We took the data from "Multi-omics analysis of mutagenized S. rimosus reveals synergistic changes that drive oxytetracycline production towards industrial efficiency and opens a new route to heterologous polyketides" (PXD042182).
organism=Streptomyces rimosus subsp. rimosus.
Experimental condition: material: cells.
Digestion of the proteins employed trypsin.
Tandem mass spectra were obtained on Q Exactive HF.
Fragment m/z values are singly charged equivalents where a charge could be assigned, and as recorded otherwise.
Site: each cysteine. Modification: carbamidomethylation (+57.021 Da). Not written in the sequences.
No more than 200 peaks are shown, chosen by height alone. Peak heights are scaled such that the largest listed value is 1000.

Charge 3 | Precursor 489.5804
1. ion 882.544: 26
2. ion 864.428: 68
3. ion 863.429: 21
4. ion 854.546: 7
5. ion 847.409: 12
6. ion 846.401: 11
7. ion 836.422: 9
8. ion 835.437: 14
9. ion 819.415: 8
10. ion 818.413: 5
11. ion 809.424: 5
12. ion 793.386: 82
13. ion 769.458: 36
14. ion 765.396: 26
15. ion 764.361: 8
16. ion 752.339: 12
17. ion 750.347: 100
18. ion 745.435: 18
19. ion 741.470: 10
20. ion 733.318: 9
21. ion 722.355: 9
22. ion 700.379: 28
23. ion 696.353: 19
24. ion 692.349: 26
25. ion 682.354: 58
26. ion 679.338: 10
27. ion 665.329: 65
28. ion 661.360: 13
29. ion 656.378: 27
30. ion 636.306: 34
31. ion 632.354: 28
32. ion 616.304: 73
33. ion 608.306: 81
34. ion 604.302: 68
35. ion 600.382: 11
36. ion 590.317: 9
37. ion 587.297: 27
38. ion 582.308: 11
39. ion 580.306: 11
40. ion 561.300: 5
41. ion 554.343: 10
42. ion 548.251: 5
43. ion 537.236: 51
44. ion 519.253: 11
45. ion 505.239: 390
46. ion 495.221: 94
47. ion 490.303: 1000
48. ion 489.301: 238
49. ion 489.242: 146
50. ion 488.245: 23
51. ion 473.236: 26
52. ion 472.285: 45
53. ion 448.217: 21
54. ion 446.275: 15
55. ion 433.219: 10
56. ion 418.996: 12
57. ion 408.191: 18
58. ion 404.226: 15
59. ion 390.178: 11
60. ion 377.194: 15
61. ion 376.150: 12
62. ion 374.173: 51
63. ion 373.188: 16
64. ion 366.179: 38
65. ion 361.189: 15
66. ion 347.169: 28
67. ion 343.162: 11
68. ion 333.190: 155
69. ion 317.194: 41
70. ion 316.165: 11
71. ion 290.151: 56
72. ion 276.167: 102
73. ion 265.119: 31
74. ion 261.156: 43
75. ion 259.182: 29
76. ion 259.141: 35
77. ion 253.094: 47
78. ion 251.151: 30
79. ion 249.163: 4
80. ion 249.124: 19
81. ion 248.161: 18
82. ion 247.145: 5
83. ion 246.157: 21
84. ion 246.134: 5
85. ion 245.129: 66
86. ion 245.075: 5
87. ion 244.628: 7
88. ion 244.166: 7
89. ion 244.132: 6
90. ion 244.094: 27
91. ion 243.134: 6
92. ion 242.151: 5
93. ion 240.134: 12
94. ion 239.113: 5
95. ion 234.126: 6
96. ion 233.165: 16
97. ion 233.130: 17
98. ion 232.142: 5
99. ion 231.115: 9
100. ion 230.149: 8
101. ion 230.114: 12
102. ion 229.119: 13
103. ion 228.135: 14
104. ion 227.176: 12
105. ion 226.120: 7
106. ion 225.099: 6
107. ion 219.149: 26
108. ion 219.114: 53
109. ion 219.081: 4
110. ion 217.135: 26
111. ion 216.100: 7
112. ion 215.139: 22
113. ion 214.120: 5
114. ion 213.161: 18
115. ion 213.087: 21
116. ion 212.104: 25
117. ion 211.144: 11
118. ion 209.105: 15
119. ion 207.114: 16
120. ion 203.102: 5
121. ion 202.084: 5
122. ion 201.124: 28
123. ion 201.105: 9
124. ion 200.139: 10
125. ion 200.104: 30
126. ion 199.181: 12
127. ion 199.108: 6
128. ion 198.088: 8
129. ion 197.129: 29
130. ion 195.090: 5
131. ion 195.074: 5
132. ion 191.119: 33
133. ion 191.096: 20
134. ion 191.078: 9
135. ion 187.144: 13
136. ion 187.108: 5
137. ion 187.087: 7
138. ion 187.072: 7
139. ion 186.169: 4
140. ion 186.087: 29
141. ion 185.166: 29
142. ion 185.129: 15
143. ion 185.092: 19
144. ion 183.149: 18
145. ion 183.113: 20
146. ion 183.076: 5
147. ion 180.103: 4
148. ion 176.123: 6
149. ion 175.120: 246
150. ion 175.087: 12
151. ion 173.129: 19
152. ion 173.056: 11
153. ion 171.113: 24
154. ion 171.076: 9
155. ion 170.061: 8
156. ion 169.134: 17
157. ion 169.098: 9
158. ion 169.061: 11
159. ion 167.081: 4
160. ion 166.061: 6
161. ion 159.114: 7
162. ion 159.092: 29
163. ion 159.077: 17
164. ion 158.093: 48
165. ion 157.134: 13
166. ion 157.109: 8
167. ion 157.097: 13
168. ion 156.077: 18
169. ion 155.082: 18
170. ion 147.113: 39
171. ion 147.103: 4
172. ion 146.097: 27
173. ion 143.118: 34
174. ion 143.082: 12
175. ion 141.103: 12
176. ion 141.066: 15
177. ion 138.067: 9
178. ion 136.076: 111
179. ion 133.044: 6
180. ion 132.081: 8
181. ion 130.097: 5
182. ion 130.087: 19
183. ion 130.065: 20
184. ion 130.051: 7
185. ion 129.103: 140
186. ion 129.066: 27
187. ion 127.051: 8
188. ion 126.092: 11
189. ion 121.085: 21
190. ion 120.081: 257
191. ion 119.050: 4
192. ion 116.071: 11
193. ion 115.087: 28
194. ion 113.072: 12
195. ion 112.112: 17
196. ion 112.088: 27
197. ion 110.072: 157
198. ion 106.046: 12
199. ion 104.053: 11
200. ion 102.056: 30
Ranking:
- YPFEVNLVGDASR (prob. 0.99)
Modifications: none
Elemental formula: C66H99N17O21
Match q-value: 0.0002
From protein: Thiamine pyrophosphate-containing protein YdaP (ydaP, A0ABY3YWH3)
Protein positions: 311-323
Precursor neutral mass: 1465.719 Da
Order not shown by the fragments: Y1-F3, A11-S12
Peak labels: Imm-E = 102.056 | Imm-R-NH3 = 112.088 | Imm-F = 120.081 | Imm-F 13C = 121.085 | Imm-Y = 136.076 | y1-H2O = 157.109 | y1-NH3 = 158.093 | y1 = 175.120 | y1 13C = 176.123 | y4-NH3++ = 216.100 | a2 = 233.130 | int(GDA) = 244.094 | y2-NH3 = 245.129 | y2-NH3 13C = 246.134 | y3-NH3 = 316.165 | y3 = 333.190 | int(EVN) = 343.162 | int(PFE) = 374.173 | b3-H2O = 390.178 | b3 = 408.191 | y4 = 448.217 | y5 = 505.239 | b4 = 537.236 | y6 = 604.302 | a5 = 608.306 | b5 = 636.306 | a6 = 722.355 | b6-NH3 = 733.318 | b6 = 750.347 | a7 = 835.437 | b7-NH3 = 846.401 | b7 = 863.429